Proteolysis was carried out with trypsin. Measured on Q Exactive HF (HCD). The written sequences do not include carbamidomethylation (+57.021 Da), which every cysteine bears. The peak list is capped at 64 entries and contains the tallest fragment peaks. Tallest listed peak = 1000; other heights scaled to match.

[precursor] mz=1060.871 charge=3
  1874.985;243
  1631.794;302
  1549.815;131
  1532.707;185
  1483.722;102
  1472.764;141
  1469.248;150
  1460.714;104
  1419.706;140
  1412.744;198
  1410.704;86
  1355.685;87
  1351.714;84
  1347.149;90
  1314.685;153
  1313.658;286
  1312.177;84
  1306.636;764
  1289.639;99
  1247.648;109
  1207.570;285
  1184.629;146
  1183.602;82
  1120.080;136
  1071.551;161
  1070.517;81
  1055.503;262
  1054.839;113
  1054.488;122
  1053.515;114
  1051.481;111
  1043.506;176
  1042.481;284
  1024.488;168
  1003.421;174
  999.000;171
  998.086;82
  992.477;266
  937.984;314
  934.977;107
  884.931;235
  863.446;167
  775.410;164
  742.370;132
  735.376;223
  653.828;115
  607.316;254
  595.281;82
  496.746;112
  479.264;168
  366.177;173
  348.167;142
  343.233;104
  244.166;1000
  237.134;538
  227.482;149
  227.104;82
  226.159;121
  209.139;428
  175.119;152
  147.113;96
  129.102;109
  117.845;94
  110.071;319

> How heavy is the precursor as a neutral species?
Take the m/z, subtract 1.00728, multiply what remains by 3, and you get 3179.591 Da.

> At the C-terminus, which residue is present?
Lysine (K)

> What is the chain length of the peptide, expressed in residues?
It has 27 residues.

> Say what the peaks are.
244.166 [y2]; 1306.636 [b11]; 237.134 [b2]; 209.139 [a2]; 110.071 [imm(H)]; 937.984 [y16^2]; 1631.794 [b14]; 1313.658 [y11]; 1207.570 [b10]; 992.477 [b8]; 607.316 [b5]; 1874.985 [y16]; 884.931 [b15^2]; 735.376 [b6]; 1412.744 [y12]; 1532.707 [b13]; 366.177 [b3]; 999.000 [b17^2]; 479.264 [b4]; 863.446 [b7]; 775.410 [y13^2]; 1071.551 [y9]; 1469.248 [b25^2]; 1184.629 [y10]; 348.167 [b3-18]; 1472.764 [y25^2]; 1419.706 [b24^2]; 1549.815 [y13]; 653.828 [b11^2]; 1053.515 [y9-18]; 496.746 [b8^2]; 129.102 [y1-18]; 1460.714 [b25-17^2]; 343.233 [y3]; 147.113 [y1]; 1347.149 [b23-17^2]; 1410.704 [b24-18^2]; 595.281 [b10-18^2]; 1183.602 [b20^2]; 227.104 [int(PE)]

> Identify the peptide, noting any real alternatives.
HVELQQQESQVPEVHVELQQQESQVPK
Probability: 99%

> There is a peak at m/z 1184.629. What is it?
What appears at m/z 1184.629 is y10, namely the last 10 residues (LQQQESQVPK), charge 1+.